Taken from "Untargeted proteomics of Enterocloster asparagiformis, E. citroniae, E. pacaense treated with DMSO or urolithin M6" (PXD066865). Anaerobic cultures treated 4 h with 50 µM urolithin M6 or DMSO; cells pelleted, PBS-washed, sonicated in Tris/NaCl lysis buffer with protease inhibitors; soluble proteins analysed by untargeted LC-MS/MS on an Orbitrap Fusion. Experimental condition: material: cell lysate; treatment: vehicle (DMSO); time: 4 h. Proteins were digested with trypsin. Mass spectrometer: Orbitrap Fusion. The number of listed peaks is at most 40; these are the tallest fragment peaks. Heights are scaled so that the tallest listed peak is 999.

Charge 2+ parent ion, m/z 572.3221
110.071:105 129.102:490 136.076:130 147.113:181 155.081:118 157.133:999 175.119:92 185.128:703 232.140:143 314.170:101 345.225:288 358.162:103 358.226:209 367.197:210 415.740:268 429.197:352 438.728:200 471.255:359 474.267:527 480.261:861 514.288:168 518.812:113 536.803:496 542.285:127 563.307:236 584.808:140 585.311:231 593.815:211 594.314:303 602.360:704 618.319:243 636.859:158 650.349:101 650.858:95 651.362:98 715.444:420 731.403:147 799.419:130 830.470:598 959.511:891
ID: ALEDLKELGR
Chance of being right: 0.99
Lower-ranked matches: nothing close
Formula: C49H86N14O17; Calculated mass: 1142.6295 Da; Precursor mass error: +0.1 ppm; Intensity explained: 71%; Backbone bonds with an ion: 9 of 9; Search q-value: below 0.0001; Source protein: Formate acetyltransferase (pflB, C0CSX4); Organism: [Clostridium] asparagiforme
Peak annotations: 157.133 = a2, 175.119 = y1, 185.128 = b2, 232.140 = y2, 314.170 = b3, 345.225 = y3, 358.162 = int LED, 358.226 = y6++, 415.740 = y7++, 429.197 = b4, 471.255 = y8-H2O++, 474.267 = y4, 480.261 = y8++, 514.288 = a5, 536.803 = y9++, 542.285 = b5, 602.360 = y5, 715.444 = y6, 799.419 = b7, 830.470 = y7, 959.511 = y8